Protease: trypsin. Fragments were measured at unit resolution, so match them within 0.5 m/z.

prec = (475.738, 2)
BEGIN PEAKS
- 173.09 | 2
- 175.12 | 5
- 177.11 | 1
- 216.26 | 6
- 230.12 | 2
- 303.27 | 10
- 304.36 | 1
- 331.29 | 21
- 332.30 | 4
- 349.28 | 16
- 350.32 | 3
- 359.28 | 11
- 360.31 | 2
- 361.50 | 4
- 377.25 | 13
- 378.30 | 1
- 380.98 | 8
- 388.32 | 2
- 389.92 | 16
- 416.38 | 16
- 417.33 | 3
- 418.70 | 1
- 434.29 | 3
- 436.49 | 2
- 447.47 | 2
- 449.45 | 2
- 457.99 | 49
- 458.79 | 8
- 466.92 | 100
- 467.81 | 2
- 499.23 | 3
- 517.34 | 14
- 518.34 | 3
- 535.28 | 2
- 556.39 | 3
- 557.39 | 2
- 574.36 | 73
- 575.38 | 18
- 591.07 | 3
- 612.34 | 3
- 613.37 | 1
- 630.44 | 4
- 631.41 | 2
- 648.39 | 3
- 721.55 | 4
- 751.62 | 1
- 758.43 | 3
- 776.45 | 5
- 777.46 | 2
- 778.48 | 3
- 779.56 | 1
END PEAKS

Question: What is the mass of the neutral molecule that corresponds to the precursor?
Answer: It comes to 949.461 Da, via (m/z − 1.00728) × 2.

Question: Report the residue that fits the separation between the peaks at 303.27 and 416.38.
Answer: The residue mass of leucine or isoleucine (L/I) is 113.08, which matches the gap of 113.11.

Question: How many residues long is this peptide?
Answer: 9 amino acid residues.

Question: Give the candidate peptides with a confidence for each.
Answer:
1. GDGFGTIQR, 0.99

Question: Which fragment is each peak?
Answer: y1+ 175.12 | y2+ 303.27 | a4+ 349.28 | b4-H2O+ 359.28 | b4-H2O+ isotope 360.31 | b4+ 377.25 | b4+ isotope 378.30 | y7++ 389.92 | y3+ 416.38 | y3+ isotope 417.33 | b5+ 434.29 | p-H2O++ 466.92 | y4+ 517.34 | y4+ isotope 518.34 | b6+ 535.28 | y5-H2O+ 556.39 | y5+ 574.36 | y5+ isotope 575.38 | b7-H2O+ 630.44 | b7-H2O+ isotope 631.41 | b7+ 648.39 | y6+ 721.55 | b8-H2O+ 758.43 | b8+ 776.45 | b8+ isotope 777.46 | y7+ 778.48 | y7+ isotope 779.56

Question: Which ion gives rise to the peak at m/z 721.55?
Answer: Peak at m/z 721.55, assigned y6+: the last 6 residues (FGTIQR), charge 1+.

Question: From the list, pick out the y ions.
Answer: y1, y2, y3, y4, y5, y6 and y7.